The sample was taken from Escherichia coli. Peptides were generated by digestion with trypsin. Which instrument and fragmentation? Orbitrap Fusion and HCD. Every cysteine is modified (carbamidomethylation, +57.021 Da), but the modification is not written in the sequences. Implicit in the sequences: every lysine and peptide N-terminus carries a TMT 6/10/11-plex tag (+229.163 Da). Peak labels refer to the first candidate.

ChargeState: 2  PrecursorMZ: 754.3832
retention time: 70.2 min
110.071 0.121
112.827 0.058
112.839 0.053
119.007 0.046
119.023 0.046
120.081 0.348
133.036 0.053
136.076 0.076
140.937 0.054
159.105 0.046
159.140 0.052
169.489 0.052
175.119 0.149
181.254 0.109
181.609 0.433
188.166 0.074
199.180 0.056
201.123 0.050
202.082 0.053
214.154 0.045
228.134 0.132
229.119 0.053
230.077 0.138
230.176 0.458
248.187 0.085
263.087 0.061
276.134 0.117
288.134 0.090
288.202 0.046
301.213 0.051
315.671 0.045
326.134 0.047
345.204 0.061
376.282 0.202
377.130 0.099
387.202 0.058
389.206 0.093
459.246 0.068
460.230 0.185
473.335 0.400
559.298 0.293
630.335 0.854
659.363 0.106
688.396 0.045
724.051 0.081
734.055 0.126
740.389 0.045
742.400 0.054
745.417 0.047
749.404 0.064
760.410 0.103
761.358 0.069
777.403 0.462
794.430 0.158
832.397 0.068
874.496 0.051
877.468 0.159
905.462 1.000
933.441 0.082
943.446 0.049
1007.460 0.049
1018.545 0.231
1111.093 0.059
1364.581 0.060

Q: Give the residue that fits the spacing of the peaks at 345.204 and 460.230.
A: They sit 115.026 apart, and that matches aspartate (D) (residue mass 115.027).

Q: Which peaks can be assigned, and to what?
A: immonium F (120.081); internal-ND-CO (202.082); internal-IN (228.134); internal-ND (230.077); y2 (263.087); internal-FQ (276.134); b1 (345.204); y3 (377.130); b2 (460.230); b3 (559.298); b4 (630.335); a5 (749.404); b5 (777.403); a6 (877.468); b6 (905.462); b7 (1018.545)

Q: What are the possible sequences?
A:
1) DDVAFQIINDE 0.99

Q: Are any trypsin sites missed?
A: No missed cleavages.

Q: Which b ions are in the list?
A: b1, b2, b3, b4, b5, b6 and b7.

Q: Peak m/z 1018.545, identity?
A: Peak at m/z 1018.545, assigned b7: the first 7 residues (DDVAFQI), charge 1+.